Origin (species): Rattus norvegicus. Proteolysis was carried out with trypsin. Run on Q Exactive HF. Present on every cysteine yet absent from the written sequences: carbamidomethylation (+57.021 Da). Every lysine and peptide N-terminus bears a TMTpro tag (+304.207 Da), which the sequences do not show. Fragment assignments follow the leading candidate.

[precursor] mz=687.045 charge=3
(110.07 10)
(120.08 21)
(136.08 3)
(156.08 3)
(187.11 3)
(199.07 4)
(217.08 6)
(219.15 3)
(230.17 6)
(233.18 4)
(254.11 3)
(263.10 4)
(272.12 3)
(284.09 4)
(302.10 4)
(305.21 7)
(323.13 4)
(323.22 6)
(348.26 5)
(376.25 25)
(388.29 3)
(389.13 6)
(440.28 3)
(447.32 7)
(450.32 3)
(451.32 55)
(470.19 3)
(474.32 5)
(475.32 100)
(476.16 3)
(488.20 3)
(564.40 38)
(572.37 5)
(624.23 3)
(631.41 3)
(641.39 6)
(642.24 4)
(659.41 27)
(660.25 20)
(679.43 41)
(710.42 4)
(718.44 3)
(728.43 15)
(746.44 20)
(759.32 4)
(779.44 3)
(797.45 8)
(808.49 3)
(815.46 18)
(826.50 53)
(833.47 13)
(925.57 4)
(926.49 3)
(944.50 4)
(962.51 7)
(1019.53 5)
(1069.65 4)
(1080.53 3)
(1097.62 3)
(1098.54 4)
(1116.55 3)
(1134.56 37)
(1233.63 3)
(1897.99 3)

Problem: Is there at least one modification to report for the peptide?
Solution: No modifications to list.

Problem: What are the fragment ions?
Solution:
- y1, 451.32
- y2, 564.40
- y3, 679.43
- y4, 826.50
- y5, 925.57
- y7, 1097.62
- b1, 376.25
- b2, 475.32
- b3, 572.37
- b4, 659.41
- b5, 746.44
- b6, 833.47
- b7, 962.51
- b8, 1019.53
- b9, 1134.56
- b10, 1233.63
- y4-H2O, 808.49
- b4-H2O, 641.39
- b5-H2O, 728.43
- b6-H2O, 815.46
- b7-H2O, 944.50
- b9-H2O, 1116.55
- a1, 348.26
- a2, 447.32
- a4, 631.41
- a5, 718.44
- int(SE-H2O), 199.07
- int(SE), 217.08
- int(PSS-H2O), 254.11
- int(FD), 263.10
- int(PSS), 272.12
- int(EGD-H2O), 284.09
- int(EGD), 302.10
- int(SEGD), 389.13
- int(PSSSE), 488.20
- Imm-F, 120.08
- cleaved tag, 305.21

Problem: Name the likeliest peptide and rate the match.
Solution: AVPSSSEGDVFDLK (0.99)